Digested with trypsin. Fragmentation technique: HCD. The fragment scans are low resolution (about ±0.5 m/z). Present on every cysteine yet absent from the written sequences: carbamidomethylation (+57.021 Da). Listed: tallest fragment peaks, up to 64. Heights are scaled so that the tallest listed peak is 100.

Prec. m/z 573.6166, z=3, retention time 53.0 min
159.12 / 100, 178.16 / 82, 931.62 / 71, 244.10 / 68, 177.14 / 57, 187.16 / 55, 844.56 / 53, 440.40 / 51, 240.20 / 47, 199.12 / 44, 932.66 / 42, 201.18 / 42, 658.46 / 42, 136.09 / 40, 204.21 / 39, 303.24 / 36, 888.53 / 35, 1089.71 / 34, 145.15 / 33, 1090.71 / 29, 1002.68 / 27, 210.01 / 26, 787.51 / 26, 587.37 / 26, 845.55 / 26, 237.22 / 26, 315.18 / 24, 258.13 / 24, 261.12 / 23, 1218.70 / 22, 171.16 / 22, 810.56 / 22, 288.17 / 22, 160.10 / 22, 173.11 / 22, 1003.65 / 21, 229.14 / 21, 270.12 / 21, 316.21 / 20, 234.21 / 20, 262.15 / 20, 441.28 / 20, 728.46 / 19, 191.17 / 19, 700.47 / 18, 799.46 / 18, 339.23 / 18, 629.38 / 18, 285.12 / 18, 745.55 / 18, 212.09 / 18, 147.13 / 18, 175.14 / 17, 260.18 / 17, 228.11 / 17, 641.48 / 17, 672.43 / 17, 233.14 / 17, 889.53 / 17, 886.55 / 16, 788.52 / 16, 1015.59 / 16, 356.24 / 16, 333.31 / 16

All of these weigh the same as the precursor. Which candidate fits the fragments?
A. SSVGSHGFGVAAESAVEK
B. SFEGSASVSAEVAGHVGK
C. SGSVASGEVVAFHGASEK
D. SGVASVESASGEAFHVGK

D fits best.

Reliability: secure
Annotated peaks: 145.15 b2+, 147.13 y1+, 204.21 y2+, 244.10 b3+, 303.24 y3+, 315.18 b4+, 440.40 y4+, 441.28 y4+ isotope, 587.37 y5+, 641.48 y6-NH3+, 658.46 y6+, 787.51 y7+, 844.56 y8+, 845.55 y8+ isotope, 931.62 y9+, 932.66 y9+ isotope, 1002.68 y10+, 1003.65 y10+ isotope, 1089.71 y11+, 1090.71 y11+ isotope, 1218.70 y12+